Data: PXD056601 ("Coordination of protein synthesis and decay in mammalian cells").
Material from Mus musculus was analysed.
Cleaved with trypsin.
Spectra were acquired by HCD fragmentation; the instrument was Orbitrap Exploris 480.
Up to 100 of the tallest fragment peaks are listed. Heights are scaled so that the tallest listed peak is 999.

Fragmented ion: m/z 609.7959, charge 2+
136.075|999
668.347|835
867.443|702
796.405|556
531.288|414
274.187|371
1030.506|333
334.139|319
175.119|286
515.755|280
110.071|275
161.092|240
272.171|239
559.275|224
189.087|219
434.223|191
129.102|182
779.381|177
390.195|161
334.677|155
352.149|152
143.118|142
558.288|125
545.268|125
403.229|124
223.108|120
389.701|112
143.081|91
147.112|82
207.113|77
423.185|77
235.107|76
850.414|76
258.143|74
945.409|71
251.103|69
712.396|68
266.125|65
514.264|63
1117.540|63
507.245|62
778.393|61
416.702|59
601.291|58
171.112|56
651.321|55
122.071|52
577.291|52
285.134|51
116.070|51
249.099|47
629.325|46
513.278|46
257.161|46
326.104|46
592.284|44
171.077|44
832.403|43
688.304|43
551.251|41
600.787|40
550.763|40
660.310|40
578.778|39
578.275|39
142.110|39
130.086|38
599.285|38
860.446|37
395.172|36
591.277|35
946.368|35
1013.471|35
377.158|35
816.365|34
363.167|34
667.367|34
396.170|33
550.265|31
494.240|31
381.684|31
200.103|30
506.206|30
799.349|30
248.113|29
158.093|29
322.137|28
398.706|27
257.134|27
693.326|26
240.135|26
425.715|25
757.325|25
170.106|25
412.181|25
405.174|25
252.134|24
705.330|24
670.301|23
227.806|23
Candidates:
1) TSYAQHQQ[Deamidated]VR (prob. 0.99)
Monoisotopic mass: 1217.5789 Da | Matched intensity: 76% | Backbone bonds with an ion: 9 of 9 | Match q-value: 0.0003 | Measured neutral mass: 1217.577 Da | Stretches of unproven order: none
Labelled peaks:
110.07,immonium H
136.08,immonium Y
158.09,y1-NH3
161.09,a2
171.08,b2-H2O
175.12,y1
189.09,b2
200.10,AQ internal
207.11,YA-CO internal
223.11,SY-CO internal
235.11,YA internal
251.10,SY internal
257.16,y2-NH3
266.13,QH internal
274.19,y2
322.14,SYA internal
334.14,b3-H2O
334.68,y5++
352.15,b3
363.17,YAQ internal
390.20,y6-NH3++
398.71,y6++
403.23,y3
405.17,b4-H2O
423.19,b4
425.72,y7-NH3++
434.22,y7++
507.25,y8-NH3++
513.28,y4-H2O
514.26,y4-NH3
515.76,y8++
531.29,y4
550.27,y9-H2O++
550.76,y9-NH3++
551.25,b5
559.28,y9++
600.79,p-H2O++
601.29,p-H2O++ isotope
651.32,y5-NH3
660.31,a6
668.35,y5
688.30,b6
779.38,y6-NH3
796.41,y6
816.37,b7
850.41,y7-NH3
867.44,y7
945.41,b8
1013.47,y8-NH3
1030.51,y8
1117.54,y9